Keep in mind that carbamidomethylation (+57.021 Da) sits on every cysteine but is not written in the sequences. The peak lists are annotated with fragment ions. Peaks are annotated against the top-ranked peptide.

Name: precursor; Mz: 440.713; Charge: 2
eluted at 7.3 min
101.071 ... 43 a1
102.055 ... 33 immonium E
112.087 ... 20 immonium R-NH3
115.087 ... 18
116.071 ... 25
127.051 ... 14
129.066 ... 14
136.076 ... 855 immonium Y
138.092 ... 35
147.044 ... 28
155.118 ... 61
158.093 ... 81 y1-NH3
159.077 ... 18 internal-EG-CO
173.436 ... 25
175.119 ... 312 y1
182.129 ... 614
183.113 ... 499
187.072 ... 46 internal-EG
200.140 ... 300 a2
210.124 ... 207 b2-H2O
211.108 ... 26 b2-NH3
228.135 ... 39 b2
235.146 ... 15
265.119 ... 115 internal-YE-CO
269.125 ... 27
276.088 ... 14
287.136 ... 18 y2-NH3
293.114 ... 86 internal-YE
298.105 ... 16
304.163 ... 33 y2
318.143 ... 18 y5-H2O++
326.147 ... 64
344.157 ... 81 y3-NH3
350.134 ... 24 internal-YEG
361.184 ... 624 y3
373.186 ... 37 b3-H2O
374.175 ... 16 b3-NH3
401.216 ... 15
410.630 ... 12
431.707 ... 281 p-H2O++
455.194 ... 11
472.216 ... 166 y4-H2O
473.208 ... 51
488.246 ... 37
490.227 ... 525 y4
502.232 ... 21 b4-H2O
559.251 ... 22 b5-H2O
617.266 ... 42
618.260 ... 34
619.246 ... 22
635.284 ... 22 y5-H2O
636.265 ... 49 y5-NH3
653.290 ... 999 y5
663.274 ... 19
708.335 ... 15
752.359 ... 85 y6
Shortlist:
1. QVYEGER: 99%
PTMs: none; Calculated monoisotopic mass: 879.4086 Da; Explained intensity: 75%; Specificity: one end was not made by the enzyme

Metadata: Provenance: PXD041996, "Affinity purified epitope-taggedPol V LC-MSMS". Sample species: Arabidopsis thaliana. Sample conditions: strain: T87 cell line; material: cultured cells; genotype: stably expressing 3xFLAG-10xHis-NRPE1 and GFP; extract: anti-FLAG affinity purified Pol V complex; medium: JPL3 medium. The protease used was trypsin. For these measurements the instrument was Q Exactive and fragmentation was done by HCD.